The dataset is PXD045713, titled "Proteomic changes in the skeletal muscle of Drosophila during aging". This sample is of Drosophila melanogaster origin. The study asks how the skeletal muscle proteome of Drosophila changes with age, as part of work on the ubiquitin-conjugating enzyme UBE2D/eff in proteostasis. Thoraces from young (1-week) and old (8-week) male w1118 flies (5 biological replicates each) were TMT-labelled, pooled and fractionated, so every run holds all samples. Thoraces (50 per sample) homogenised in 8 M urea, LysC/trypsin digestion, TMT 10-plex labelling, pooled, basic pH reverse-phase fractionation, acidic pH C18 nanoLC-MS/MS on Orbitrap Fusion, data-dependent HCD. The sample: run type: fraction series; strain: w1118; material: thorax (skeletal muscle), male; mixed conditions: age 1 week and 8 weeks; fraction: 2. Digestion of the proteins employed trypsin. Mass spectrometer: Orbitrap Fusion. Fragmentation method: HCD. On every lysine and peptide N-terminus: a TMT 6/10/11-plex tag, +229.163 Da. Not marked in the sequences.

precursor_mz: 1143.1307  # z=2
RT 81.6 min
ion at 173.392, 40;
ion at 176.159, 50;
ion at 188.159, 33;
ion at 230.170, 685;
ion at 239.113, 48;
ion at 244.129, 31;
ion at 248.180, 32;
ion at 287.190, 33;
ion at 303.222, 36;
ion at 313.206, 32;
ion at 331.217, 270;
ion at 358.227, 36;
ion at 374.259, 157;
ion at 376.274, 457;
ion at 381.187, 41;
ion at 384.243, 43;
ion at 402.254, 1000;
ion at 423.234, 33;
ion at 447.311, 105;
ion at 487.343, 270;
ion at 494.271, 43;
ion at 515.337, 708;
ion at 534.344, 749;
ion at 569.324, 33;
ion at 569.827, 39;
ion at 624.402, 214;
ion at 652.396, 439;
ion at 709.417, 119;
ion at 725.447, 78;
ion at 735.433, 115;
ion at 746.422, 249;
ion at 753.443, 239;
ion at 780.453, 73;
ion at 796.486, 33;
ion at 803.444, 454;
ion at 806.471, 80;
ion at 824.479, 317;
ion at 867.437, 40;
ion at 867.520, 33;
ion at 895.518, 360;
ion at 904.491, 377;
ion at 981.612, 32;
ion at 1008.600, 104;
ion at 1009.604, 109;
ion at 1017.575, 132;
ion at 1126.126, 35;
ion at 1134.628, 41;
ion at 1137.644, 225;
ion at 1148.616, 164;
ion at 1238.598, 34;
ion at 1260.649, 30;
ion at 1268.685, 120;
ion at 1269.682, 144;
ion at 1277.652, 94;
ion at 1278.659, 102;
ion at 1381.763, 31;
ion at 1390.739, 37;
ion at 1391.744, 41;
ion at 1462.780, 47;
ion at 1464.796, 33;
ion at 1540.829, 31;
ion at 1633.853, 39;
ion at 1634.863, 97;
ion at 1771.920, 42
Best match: TAIHTAAIEMLTGPDSAK
Probability correct: 0.99
Lower-ranked matches: none close
Modified residues: only the fixed ones; Formula: C94[13C]8H171N23[15N]2O31S; Precursor error: -1.5 ppm; Matched intensity: 91%; Cleavages seen: 16 of 17; Order not fixed by the main ion series: P14-D15
Ion assignments:
376.274  y1
447.311  y2
534.344  y3
746.422  y5
803.444  y6
904.491  y7
1017.575  y8
1148.616  y9
1277.652  y10
1390.739  y11
1633.853  y14
331.217  b1
402.254  b2
515.337  b3
652.396  b4
753.443  b5
824.479  b6
895.518  b7
1008.600  b8
1137.644  b9
569.324  b9^2+
1268.685  b10
1381.763  b11
384.243  b2-H2O
735.433  b5-H2O
806.471  b6-H2O
1464.796  b12-H2O
303.222  a1
374.259  a2
487.343  a3
624.402  a4
725.447  a5
796.486  a6
867.520  a7
239.113  internal HT
244.129  internal TAA
381.187  internal HTAA
423.234  internal AIHT
230.170  intact tag
569.827  b9^2+ iso1
1009.604  b8 iso1
1269.682  b10 iso1
1278.659  y10 iso1
1391.744  y11 iso1